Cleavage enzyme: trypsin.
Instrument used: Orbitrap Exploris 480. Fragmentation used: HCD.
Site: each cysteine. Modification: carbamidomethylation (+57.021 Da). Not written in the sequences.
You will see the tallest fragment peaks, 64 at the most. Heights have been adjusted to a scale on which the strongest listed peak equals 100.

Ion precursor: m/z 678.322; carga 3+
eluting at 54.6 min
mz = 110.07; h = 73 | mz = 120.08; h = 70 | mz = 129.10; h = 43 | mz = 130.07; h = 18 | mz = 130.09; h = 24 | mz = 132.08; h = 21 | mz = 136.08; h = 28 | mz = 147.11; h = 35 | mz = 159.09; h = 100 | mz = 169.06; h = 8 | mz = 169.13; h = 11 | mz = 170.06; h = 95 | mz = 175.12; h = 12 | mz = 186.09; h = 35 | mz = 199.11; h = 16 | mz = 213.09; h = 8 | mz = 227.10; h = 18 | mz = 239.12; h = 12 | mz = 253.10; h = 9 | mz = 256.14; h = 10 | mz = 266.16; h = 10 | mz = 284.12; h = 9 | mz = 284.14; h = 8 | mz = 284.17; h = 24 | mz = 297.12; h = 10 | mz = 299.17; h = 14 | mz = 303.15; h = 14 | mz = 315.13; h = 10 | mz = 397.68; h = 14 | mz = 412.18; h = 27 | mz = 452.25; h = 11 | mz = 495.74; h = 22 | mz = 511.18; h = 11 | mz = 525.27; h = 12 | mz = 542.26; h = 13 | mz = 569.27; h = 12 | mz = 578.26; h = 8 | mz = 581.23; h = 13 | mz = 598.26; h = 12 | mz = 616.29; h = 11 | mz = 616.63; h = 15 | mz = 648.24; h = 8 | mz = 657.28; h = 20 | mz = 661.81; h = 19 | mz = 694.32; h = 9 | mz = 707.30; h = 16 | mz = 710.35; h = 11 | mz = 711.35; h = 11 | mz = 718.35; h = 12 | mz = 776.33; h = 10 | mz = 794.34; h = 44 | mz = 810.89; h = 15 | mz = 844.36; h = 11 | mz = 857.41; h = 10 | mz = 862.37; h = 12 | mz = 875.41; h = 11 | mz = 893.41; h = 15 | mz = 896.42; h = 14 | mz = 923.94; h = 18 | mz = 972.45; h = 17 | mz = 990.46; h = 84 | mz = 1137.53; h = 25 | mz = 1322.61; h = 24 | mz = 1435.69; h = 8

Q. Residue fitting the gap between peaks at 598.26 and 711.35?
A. gap=113.09; residue=leucine or isoleucine (L/I); residue mass=113.08

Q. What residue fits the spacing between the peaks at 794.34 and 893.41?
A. That is a gap of 99.07, so it matches valine (V) (residue mass 99.07).

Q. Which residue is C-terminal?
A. Lysine (K)

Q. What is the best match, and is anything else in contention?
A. WPEGQIGQFPVHDEEHK (0.99)

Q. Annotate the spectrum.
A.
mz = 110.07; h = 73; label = immonium H | mz = 120.08; h = 70; label = immonium F | mz = 129.10; h = 43; label = y1-18 | mz = 130.07; h = 18; label = ? | mz = 130.09; h = 24; label = y1-17 | mz = 132.08; h = 21; label = ? | mz = 136.08; h = 28; label = ? | mz = 147.11; h = 35; label = y1 | mz = 159.09; h = 100; label = immonium W | mz = 169.06; h = 8; label = ? | mz = 169.13; h = 11; label = ? | mz = 170.06; h = 95; label = ? | mz = 175.12; h = 12; label = ? | mz = 186.09; h = 35; label = int(GQ) | mz = 199.11; h = 16; label = int(PE-28) | mz = 213.09; h = 8; label = ? | mz = 227.10; h = 18; label = int(PE) | mz = 239.12; h = 12; label = ? | mz = 253.10; h = 9; label = ? | mz = 256.14; h = 10; label = a2 | mz = 266.16; h = 10; label = y2-18 | mz = 284.12; h = 9; label = int(PEG) | mz = 284.14; h = 8; label = b2 | mz = 284.17; h = 24; label = y2 | mz = 297.12; h = 10; label = int(EGQ-18) | mz = 299.17; h = 14; label = int(GQI) | mz = 303.15; h = 14; label = ? | mz = 315.13; h = 10; label = int(EGQ) | mz = 397.68; h = 14; label = y6^2 | mz = 412.18; h = 27; label = int(PEGQ) | mz = 452.25; h = 11; label = ? | mz = 495.74; h = 22; label = y8^2 | mz = 511.18; h = 11; label = int(HDEE) | mz = 525.27; h = 12; label = int(PEGQI) | mz = 542.26; h = 13; label = y4 | mz = 569.27; h = 12; label = y9^2 | mz = 578.26; h = 8; label = int(PVHDE) | mz = 581.23; h = 13; label = b5-17 | mz = 598.26; h = 12; label = b5 | mz = 616.29; h = 11; label = y16^3 | mz = 616.63; h = 15; label = y16^3 iso1 | mz = 648.24; h = 8; label = ? | mz = 657.28; h = 20; label = y5 | mz = 661.81; h = 19; label = y11^2 | mz = 694.32; h = 9; label = b6-17 | mz = 707.30; h = 16; label = int(PVHDEE) | mz = 710.35; h = 11; label = ? | mz = 711.35; h = 11; label = b6 | mz = 718.35; h = 12; label = y12^2 | mz = 776.33; h = 10; label = y6-18 | mz = 794.34; h = 44; label = y6 | mz = 810.89; h = 15; label = ? | mz = 844.36; h = 11; label = ? | mz = 857.41; h = 10; label = ? | mz = 862.37; h = 12; label = ? | mz = 875.41; h = 11; label = ? | mz = 893.41; h = 15; label = y7 | mz = 896.42; h = 14; label = b8 | mz = 923.94; h = 18; label = y16^2 | mz = 972.45; h = 17; label = y8-18 | mz = 990.46; h = 84; label = y8 | mz = 1137.53; h = 25; label = y9 | mz = 1322.61; h = 24; label = y11 | mz = 1435.69; h = 8; label = y12